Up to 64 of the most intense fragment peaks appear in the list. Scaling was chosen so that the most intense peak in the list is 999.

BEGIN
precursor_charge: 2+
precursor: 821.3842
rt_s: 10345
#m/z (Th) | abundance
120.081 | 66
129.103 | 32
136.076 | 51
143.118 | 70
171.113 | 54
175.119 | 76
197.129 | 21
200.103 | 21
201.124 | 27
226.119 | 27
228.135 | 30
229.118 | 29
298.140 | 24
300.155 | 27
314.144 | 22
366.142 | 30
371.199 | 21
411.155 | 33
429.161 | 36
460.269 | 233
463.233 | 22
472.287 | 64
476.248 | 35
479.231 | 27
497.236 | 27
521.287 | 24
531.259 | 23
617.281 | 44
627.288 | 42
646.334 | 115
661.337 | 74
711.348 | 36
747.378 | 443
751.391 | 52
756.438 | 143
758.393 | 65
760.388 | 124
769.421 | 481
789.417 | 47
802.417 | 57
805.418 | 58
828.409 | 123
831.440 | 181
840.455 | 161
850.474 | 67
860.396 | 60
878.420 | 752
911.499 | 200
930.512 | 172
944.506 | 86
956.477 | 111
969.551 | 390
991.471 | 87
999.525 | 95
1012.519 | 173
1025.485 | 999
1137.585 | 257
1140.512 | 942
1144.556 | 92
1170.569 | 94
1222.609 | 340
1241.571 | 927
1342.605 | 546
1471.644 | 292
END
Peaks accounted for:
ion	m/z
y8	1025.485
y9	1140.512
y10	1241.571
y7	878.420
y11	1342.605
y6	747.378
y12	1471.644
y3	460.269
y5	646.334
y1	175.119
a2	143.118
immonium F	120.081
y7-H2O	860.396
b2	171.113
b6	617.281
internal VE	229.118
internal VE-CO	201.124
b3	300.155
Candidate: AVETTDFMTADWVR
How sure: near certain, 99%
Molecular formula: C72H108N18O24S; Theoretical neutral mass: 1640.7505 Da; Precursor error: +2.1 ppm; Matched intensity: 57%; Bonds covered: 10 of 13; Observed mass: 1640.754 Da; Order taken from the database: A1-V2, A10-D11, W12-V13

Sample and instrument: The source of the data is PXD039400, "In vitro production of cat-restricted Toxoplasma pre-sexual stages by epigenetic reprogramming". The study's record names Homo sapiens and Toxoplasma gondii RH. Protease for the digest: trypsin. Analysis was carried out on Q Exactive HF.